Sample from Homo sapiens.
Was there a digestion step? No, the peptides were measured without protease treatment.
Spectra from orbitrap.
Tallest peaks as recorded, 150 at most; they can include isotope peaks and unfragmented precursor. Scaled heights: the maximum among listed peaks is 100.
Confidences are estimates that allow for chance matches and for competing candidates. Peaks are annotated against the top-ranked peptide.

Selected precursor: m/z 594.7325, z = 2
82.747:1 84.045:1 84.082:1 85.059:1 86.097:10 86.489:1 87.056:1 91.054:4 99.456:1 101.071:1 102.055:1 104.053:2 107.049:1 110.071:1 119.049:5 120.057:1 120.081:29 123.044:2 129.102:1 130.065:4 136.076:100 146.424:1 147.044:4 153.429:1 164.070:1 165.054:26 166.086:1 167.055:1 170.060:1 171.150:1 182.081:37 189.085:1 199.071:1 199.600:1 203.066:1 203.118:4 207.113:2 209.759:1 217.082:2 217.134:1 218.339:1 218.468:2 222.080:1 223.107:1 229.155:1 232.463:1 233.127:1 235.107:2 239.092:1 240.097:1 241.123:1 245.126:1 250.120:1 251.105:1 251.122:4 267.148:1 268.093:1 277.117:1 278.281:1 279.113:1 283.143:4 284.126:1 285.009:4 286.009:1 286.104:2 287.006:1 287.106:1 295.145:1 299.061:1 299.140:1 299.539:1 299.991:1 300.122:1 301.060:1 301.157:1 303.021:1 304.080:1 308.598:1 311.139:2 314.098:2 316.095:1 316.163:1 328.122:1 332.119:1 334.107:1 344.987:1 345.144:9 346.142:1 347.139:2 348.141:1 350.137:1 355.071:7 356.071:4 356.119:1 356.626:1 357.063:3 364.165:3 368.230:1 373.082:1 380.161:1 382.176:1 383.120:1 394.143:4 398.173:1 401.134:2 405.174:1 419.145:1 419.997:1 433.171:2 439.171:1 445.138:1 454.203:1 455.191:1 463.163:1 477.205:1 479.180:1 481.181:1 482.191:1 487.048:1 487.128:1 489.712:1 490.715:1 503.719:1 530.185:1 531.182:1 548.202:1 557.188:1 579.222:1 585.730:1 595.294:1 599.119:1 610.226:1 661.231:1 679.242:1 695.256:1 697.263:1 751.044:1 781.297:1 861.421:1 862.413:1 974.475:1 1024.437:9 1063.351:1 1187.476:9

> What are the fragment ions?
182.081 y1 +Y; 345.144 y2 +Y; 279.113 b2 +FM; 394.143 b3 +D; 164.070 y1-H2O; 463.163 b4-H2O; 679.242 b6-H2O; 251.122 a2; 585.730 precursor-H2O(2+); 189.085 internal SE-CO; 199.071 internal SE-H2O; 203.066 internal DS; 207.113 internal SF-CO; 217.082 internal SE; 235.107 internal SF; 283.143 internal FY-CO; 311.139 internal FY; 316.095 internal MDS-H2O; 334.107 internal MDS; 380.161 internal SFY-H2O; 398.173 internal SFY; 84.045 immonium E-H2O; 102.055 immonium E; 104.053 immonium M; 120.081 immonium F; 136.076 immonium Y

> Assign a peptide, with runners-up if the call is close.
FMDSESFYY
ID confidence: almost certain, 99%
Alternatives: -

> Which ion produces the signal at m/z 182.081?
m/z 182.081: y1, the last residue (Y), charge 1+.

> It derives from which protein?
Phosphatidylinositide phosphatase SAC2 (INPP5F, Q9Y2H2), residues 170 to 178.

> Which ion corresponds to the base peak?
m/z 136.076 is assigned as immonium Y, that is, the immonium ion of tyrosine.